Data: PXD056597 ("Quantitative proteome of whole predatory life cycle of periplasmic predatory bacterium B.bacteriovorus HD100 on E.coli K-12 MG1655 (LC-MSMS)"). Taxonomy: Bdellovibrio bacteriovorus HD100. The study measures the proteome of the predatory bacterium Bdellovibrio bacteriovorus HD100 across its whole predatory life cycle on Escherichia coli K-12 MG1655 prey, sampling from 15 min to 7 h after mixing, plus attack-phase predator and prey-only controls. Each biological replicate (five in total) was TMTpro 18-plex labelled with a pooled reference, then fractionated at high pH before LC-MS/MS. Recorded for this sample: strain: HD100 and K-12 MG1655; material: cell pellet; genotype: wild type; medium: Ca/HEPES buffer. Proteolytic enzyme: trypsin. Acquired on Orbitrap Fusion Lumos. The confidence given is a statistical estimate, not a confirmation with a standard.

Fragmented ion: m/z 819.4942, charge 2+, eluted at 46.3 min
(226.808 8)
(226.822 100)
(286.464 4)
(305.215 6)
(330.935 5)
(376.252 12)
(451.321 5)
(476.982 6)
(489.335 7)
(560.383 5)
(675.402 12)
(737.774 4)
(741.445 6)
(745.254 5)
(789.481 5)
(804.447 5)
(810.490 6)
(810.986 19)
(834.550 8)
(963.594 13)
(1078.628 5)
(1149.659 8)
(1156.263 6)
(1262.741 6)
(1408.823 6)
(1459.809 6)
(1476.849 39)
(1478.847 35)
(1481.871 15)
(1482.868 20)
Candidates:
* [TMTpro]-ALADEAGVK[TMTpro]R [99%]
PTMs: a TMTpro tag on the N-terminus and a TMTpro tag on K9; Formula: C59[13C]14H126N16[15N]4O21; Bond coverage: 5 of 9; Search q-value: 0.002; From protein: Putative methyl accepting chemotaxis protein (Bd1340, Q6MNB9); Position in protein: 103-112; Observed mass: 1636.974 Da; Residues the ladder does not order: A6-R10
Ion assignments:
* 305.215 = cleaved tag
* 376.252 = b1
* 489.335 = b2
* 675.402 = b4
* 804.447 = b5
* 810.490 = prec-H2O^2
* 810.986 = prec-NH3^2
* 834.550 = y5
* 963.594 = y6
* 1078.628 = y7
* 1149.659 = y8
* 1262.741 = y9